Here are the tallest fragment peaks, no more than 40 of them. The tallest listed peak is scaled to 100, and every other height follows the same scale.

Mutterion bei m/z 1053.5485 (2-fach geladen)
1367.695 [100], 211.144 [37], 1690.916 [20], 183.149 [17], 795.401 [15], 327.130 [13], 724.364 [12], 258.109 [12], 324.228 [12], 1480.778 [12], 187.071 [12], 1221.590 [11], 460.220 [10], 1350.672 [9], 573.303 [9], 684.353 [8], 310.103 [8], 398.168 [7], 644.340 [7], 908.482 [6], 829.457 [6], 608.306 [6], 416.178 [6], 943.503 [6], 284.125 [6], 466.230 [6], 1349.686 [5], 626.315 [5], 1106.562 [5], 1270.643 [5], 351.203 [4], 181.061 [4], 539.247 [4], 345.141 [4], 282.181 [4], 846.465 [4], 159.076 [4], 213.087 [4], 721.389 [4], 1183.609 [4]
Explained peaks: 159.08 a2, 183.15 int. PI-CO, 187.07 b2, 211.14 int. PI, 258.11 b3, 282.18 int. API, 324.23 int. PII, 327.13 b4-H2O, 345.14 b4, 398.17 b5-H2O, 416.18 b5, 460.22 int. PSFQ, 539.25 y4, 573.30 int. PSFQI, 608.31 b7-H2O, 626.32 b7, 644.34 int. PSFQIA, 684.35 y11^2+, 721.39 b8-H2O, 724.36 y5, 795.40 y6, 908.48 y7, 1183.61 y9, 1270.64 y10, 1349.69 y11-H2O, 1350.67 y11-NH3, 1367.70 y11, 1480.78 y12, 1690.92 y14
Putative peptide: GEASAPIIPSFQIAK[+57.0215]NYDK - fairly confident
Molecular formula: C95H148N24O30
Calculated monoisotopic mass: 2105.0793 Da
Precursor error: +1.5 ppm
Matched intensity: 85%
Backbone bonds with an ion: 12 of 18
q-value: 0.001
Observed mass: 2105.082 Da
Order not shown by the fragments: G1-E2, P6-I7, F11-Q12, N16-K19

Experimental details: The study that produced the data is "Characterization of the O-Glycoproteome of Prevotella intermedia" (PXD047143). Organism of origin: Prevotella intermedia ATCC 25611 = DSM 20706. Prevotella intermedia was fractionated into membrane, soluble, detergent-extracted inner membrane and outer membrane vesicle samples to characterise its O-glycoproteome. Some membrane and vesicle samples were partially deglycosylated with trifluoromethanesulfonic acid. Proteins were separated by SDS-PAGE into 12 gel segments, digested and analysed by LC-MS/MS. Recorded for this sample: strain: ATCC 25611. Digestion enzyme: trypsin. Mass spectrometer used: Orbitrap Fusion Lumos.